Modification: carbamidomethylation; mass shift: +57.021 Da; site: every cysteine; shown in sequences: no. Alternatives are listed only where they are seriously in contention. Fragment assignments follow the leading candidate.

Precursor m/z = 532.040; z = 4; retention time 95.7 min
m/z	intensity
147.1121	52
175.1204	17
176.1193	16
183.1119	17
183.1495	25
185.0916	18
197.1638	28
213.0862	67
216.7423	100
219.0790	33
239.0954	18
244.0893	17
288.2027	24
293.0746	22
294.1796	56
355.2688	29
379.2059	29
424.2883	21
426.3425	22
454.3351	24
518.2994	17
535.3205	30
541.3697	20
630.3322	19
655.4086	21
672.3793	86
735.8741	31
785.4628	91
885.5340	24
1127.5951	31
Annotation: 147.1121 y1 | 185.0916 PD-CO internal | 213.0862 PD internal | 244.0893 DQ internal | 294.1796 y2 | 355.2688 b3 | 379.2059 LHQ internal | 426.3425 a4 | 454.3351 b4 | 518.2994 y4-NH3 | 535.3205 y4 | 541.3697 b5 | 655.4086 b6 | 672.3793 y5 | 735.8741 y12^2+ | 785.4628 y6
Best candidate: KILVSNPDMDQVLHQLFK (firm, 99%)
PTMs: none
Elemental formula: C96H157N25O27S
Bond coverage: 9 of 17
Source protein: DAK2 domain-containing protein (IGS65_006665, A0AAX1K0X4)
Precursor neutral mass: 2124.131 Da
Residues the ladder does not order: K1-L3, P7-V12, Q15-L16

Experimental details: This sample is of Streptococcus mutans serotype C origin. Sample details: material: cytoplasmic membrane; medium: Terleckyj defined medium; genotype: srtA deletion. The digest was prepared with trypsin. Measured on Q Exactive HF.